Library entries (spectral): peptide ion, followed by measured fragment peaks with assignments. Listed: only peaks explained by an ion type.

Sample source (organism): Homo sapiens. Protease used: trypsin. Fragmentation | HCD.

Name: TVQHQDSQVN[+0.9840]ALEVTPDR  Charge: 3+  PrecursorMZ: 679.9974
Peak: 1209.540, Intensity: 6.8 b11
Peak: 1023.492, Intensity: 20.1 b9
Peak: 1015.497, Intensity: 51.8 y9
Peak: 924.412, Intensity: 49.9 b8
Peak: 906.402, Intensity: 19.2 b8-H2O
Peak: 829.441, Intensity: 53.2 y7
Peak: 796.355, Intensity: 14.7 b7
Peak: 716.354, Intensity: 100.0 y6
Peak: 709.326, Intensity: 12.5 b6
Peak: 605.276, Intensity: 6.7 b11++
Peak: 587.313, Intensity: 84.3 y5
Peak: 512.245, Intensity: 11.9 b9++
Peak: 488.247, Intensity: 54.3 y4
Peak: 462.711, Intensity: 19.3 b8++
Peak: 453.707, Intensity: 22.8 b8-H2O++
Peak: 429.197, Intensity: 6.8 int N[+0.9840]ALE
Peak: 387.197, Intensity: 33.2 y3
Peak: 370.171, Intensity: 6.9 y3-NH3
Peak: 286.138, Intensity: 12.5 int VN[+0.9840]A
Peak: 243.134, Intensity: 29.1 int LE
Peak: 216.097, Intensity: 6.3 int SQ
Peak: 215.138, Intensity: 13.7 int LE-CO
Peak: 201.123, Intensity: 29.0 b2
Peak: 187.071, Intensity: 6.6 int N[+0.9840]A
Peak: 175.119, Intensity: 38.2 y1
Peak: 173.128, Intensity: 34.8 a2
Peak: 159.076, Intensity: 18.1 int N[+0.9840]A-CO
Peak: 110.071, Intensity: 12.4 imm H
Peak: 101.071, Intensity: 13.8 imm Q
How sure: almost certain, 99%

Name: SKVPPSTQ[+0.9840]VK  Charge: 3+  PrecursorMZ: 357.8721
Peak: 660.356, Intensity: 8.7 y6
Peak: 642.347, Intensity: 12.0 y6-H2O
Peak: 563.304, Intensity: 19.0 y5
Peak: 545.292, Intensity: 4.9 y5-H2O
Peak: 476.271, Intensity: 11.7 y4
Peak: 458.258, Intensity: 4.7 y4-H2O
Peak: 415.183, Intensity: 4.3 int PSTQ[+0.9840]
Peak: 412.256, Intensity: 38.9 b4
Peak: 394.245, Intensity: 3.6 b4-H2O
Peak: 384.261, Intensity: 6.4 a4
Peak: 379.209, Intensity: 3.9 y7++
Peak: 375.223, Intensity: 5.7 y3
Peak: 370.203, Intensity: 15.7 y7-H2O++
Peak: 325.222, Intensity: 9.2 int KVP
Peak: 318.129, Intensity: 8.6 int STQ[+0.9840]
Peak: 315.203, Intensity: 55.1 b3
Peak: 300.119, Intensity: 12.9 int STQ[+0.9840]-H2O
Peak: 297.192, Intensity: 35.7 b3-H2O
Peak: 282.145, Intensity: 3.6 int PPS
Peak: 246.181, Intensity: 34.6 y2
Peak: 231.098, Intensity: 12.8 int TQ[+0.9840]
Peak: 228.171, Intensity: 5.4 y2-H2O
Peak: 216.134, Intensity: 41.2 b2
Peak: 203.103, Intensity: 5.5 int TQ[+0.9840]-CO
Peak: 198.124, Intensity: 4.7 b2-H2O
Peak: 197.128, Intensity: 5.2 int VP
Peak: 169.134, Intensity: 8.7 int VP-CO
Peak: 147.113, Intensity: 31.8 y1
Peak: 130.086, Intensity: 22.3 y1-NH3
Peak: 129.102, Intensity: 100.0 y1-H2O
Peak: 84.081, Intensity: 49.6 imm K-NH3
How sure: almost certain, 99%

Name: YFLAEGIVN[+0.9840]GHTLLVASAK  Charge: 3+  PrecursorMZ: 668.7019
Peak: 1210.684, Intensity: 10.5 y12
Peak: 1111.602, Intensity: 25.2 y11
Peak: 847.475, Intensity: 44.1 y17++
Peak: 802.497, Intensity: 7.5 y8
Peak: 790.937, Intensity: 32.0 y16++
Peak: 755.418, Intensity: 19.2 y15++
Peak: 746.411, Intensity: 17.9 y15-H2O++
Peak: 690.895, Intensity: 25.0 y14++
Peak: 475.284, Intensity: 5.1 y5
Peak: 424.223, Intensity: 6.0 b3
Peak: 376.217, Intensity: 8.9 y4
Peak: 371.190, Intensity: 18.4 int LAEG
Peak: 311.139, Intensity: 54.2 b2
Peak: 305.182, Intensity: 7.4 y3
Peak: 300.156, Intensity: 6.6 int EGI
Peak: 284.196, Intensity: 4.3 int LVA
Peak: 283.144, Intensity: 100.0 a2
Peak: 258.108, Intensity: 7.7 int AEG
Peak: 218.150, Intensity: 5.7 y2
Peak: 185.128, Intensity: 6.3 int LA
Peak: 147.113, Intensity: 6.3 y1
Peak: 136.076, Intensity: 64.7 imm Y
Peak: 130.086, Intensity: 6.0 y1-NH3
Peak: 129.102, Intensity: 28.6 y1-H2O
Peak: 120.081, Intensity: 30.9 imm F
Peak: 110.071, Intensity: 5.3 imm H
How sure: almost certain, 99%